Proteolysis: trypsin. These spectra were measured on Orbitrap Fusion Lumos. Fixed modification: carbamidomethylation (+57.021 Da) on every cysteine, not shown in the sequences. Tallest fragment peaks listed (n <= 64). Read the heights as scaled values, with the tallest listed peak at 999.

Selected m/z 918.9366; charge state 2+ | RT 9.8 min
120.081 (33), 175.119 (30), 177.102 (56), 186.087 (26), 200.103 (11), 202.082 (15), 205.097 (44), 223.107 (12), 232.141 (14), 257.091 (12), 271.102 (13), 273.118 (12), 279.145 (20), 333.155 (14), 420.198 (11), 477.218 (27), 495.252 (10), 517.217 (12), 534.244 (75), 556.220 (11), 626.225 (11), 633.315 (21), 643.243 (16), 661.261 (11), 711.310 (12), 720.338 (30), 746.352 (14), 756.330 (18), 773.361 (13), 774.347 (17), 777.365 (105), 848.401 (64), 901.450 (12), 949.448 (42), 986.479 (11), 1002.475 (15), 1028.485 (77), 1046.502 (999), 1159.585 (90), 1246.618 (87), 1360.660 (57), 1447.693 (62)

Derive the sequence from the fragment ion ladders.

For the precursor at m/z 918.9366 in charge state 2+, the neutral mass is 1835.859 Da.

For the y series, read from the C-terminus and start from water plus a proton (19.018):
y1 175.119: +156.101 = R
y2 232.141: +57.022 = G
y4 420.198: +188.057 = maybe G + M; order not shown
y(n) 534.244: +114.046 = a mass that would fit N, or G + G
y(n) 633.315: +99.071 = V
y(n) 720.338: +87.023 = S
y(n) 777.365: +57.027 = G
y(n) 848.401: +71.036 = A
y(n) 949.448: +101.047 = T
y(n) 1046.502: +97.054 = P
y(n) 1159.585: +113.083 = L/I
y(n) 1246.618: +87.033 = S
y(n) 1447.693: +201.075 = maybe N + S; order not shown
Last y ion to whole peptide (MH+): 389.17 = a stretch that the mass alone does not identify

Partial sequence: [gap 389.17][gap 201.075]SLPTAGSV[gap 114.046][gap 188.057]GR. I and L are not distinguished.

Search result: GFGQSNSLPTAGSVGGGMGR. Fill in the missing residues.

389.17: GFGQ, 389.170 by calculation
201.075: SN, 201.075 by calculation
114.046: GG, 114.043 by calculation
188.057: GM, 188.062 by calculation
Its calculated mass is 1835.858 Da, and the precursor gives 1835.859.

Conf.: 0.99
Peak assignments:
120.081: immonium F
175.119: y1+
177.102: a2+
186.087: internal-GQ
202.082: internal-SN
205.097: b2+
232.141: y2+
273.118: internal-GQS
333.155: internal-FGQ
420.198: y4+
517.217: y6-NH3+
534.244: y6+
633.315: y7+
661.261: b7-NH3+
720.338: y8+
773.361: b8-H2O+
774.347: b8-NH3+
777.365: y9+
848.401: y10+
949.448: y11+
1028.485: y12-H2O+
1046.502: y12+
1159.585: y13+
1246.618: y14+
1447.693: y16+